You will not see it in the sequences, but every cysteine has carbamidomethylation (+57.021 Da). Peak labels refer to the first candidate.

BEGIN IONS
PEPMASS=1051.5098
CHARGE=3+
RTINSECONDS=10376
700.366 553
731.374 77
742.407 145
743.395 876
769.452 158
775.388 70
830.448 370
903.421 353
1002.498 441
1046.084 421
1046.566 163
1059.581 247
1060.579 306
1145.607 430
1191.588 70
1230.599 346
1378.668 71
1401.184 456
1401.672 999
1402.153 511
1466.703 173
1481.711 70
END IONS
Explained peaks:
- y7, 743.395
- y8 +C, 903.421
- y9 +V, 1002.498
- y11 +EV, 1230.599
- b6, 731.374
- b7 +V, 830.448
Peptide: NRVDVFVGTGSFADEQTVEVVCPN[Deamidated]GVVEK
Estimated probability: 55%
Competing matches: none close

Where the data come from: The sample material stems from Pseudomonas putida KT2440. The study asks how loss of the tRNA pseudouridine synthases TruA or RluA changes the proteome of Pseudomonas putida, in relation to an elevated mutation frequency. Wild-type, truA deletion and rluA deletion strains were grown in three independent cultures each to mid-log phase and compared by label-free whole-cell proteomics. Experimental condition: strain: PaW85 (KT2440 isogenic); material: whole cells; genotype: rluA deletion; medium: M9 glucose + casamino acids; time: mid-log phase. The digestion used trypsin. These spectra were measured on LTQ Orbitrap XL.